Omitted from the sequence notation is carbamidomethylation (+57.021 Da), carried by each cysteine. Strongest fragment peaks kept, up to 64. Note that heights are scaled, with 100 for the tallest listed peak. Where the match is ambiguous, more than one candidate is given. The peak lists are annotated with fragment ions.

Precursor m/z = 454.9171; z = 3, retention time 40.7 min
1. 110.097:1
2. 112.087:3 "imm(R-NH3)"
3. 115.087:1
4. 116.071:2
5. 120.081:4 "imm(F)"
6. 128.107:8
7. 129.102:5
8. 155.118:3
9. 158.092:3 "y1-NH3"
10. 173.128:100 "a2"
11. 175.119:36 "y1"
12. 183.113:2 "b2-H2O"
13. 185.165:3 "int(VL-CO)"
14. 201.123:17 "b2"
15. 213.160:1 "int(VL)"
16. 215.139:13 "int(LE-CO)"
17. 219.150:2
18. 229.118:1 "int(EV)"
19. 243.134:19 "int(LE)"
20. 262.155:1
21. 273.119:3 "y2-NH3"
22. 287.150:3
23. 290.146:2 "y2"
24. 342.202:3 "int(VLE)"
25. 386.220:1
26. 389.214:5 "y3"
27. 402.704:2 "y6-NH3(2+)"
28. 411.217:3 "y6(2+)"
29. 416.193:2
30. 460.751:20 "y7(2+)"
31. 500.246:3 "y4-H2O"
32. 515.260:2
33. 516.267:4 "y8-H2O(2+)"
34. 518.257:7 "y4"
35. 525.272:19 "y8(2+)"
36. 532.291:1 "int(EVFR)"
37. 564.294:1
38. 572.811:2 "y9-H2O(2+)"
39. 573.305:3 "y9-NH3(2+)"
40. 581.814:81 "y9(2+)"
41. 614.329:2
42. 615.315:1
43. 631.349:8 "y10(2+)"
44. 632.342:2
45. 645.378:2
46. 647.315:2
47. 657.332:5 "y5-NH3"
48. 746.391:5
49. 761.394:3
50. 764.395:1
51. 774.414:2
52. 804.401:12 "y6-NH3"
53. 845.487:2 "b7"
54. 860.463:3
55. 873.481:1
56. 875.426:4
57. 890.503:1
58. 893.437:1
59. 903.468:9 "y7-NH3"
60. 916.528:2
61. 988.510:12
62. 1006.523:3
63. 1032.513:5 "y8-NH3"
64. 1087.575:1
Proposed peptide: TVLEVFREVDR [99%]
Modified residues: none
Chemical formula: C60H99N17O19
Theoretical neutral mass: 1361.7303 Da
Mass error: -0.6 ppm
Matched intensity: 83%
Order not fixed by the main ion series: F6-R7

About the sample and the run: Conditions of this sample: run type: standard. Fragmentation was carried out by HCD. Sample: chemically synthesised peptides.